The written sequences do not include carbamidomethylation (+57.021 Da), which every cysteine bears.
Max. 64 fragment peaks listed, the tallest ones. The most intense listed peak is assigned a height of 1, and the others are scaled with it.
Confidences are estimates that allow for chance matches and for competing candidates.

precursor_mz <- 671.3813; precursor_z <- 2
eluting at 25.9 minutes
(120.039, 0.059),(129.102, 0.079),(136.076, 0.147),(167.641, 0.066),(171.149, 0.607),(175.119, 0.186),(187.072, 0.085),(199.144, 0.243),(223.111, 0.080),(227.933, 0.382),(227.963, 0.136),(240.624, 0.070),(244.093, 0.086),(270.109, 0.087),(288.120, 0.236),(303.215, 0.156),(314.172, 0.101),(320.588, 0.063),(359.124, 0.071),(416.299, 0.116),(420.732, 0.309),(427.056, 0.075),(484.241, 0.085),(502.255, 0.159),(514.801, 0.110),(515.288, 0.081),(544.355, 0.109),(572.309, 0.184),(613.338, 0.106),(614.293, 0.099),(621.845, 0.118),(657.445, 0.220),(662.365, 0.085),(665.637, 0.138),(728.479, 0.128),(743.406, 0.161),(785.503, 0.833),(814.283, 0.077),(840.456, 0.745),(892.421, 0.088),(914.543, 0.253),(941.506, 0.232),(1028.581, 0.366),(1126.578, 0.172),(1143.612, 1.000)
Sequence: VVDNEGALQLKR, 0.99
Elemental formula: C57H100N18O19 | Theoretical neutral mass: 1340.7412 Da | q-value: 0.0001 | From protein: WD repeat-containing protein 13 (Wdr13, Q91V09) | Order taken from the database: none
Annotation:
175.119  y1
303.215  y2
416.299  y3
544.355  y4
657.445  y5
728.479  y6
785.503  y7
914.543  y8
1028.581  y9
514.801  y9^2
1143.612  y10
572.309  y10^2
621.845  y11^2
199.144  b2
314.172  b3
1126.578  y10-NH3
613.338  y11-NH3^2
171.149  a2
662.365  prec-H2O^2
187.072  internal EG
244.093  internal NE

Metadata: Species in the dataset: Mus musculus and Heterocephalus glaber. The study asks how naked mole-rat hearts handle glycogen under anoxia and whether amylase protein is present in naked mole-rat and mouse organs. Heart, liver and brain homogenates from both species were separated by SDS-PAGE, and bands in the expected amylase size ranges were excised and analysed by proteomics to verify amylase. Experimental condition: extract: in-gel tryptic digest. Proteins were subjected to digestion with trypsin. MS/MS on Orbitrap Exploris 480, fragmentation by HCD.